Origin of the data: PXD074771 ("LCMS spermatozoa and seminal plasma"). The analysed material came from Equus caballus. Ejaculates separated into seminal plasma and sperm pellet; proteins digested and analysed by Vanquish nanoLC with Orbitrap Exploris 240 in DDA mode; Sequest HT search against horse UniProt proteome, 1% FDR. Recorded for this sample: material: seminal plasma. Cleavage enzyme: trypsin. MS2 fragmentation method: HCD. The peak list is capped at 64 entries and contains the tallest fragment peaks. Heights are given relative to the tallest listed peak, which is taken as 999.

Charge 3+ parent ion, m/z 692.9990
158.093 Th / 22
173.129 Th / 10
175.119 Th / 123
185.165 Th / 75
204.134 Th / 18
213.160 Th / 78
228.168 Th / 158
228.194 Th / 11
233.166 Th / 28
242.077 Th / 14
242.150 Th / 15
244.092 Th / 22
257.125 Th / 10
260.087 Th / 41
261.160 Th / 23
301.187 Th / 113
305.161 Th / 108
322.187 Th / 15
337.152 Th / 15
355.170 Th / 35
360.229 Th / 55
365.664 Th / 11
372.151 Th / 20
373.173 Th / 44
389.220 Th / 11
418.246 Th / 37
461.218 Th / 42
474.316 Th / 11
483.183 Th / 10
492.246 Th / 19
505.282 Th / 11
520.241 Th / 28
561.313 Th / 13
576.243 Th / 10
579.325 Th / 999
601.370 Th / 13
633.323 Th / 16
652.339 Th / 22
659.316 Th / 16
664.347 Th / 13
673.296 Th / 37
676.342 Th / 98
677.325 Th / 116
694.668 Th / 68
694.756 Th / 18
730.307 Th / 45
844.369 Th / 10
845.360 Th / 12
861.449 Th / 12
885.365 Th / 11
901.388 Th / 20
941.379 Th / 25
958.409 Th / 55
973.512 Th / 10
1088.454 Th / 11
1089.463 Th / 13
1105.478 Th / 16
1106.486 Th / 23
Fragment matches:
m/z 185.165: a2
m/z 204.134: y2
m/z 213.160: b2
m/z 301.187: y3
m/z 337.152: y6²⁺
m/z 360.229: b3
m/z 365.664: y7²⁺
m/z 372.151: int. QQD
m/z 389.220: int. FLQ
m/z 461.218: y4
m/z 576.243: y5
m/z 601.370: b5
m/z 673.296: y6
m/z 730.307: y7
m/z 844.369: y8
m/z 901.388: y9
m/z 941.379: y10-NH3
m/z 958.409: y10
m/z 1088.454: y11-NH3
m/z 1089.463: y11-NH3 isotope
m/z 1105.478: y11
Candidate: VLFLQQDQFGGNGPDC(cam)PGK 99%
Mass error: +0.8 ppm
Matched intensity: 24%
Cleavages seen: 13 of 18
Protein: Lactotransferrin (LTF, O77811)
Position in protein: 616-634
Organism: Equus caballus
Precursor neutral mass: 2075.975 Da
Order not shown by the fragments: V1-L2, L4-Q5, Q6-Q8, G18-K19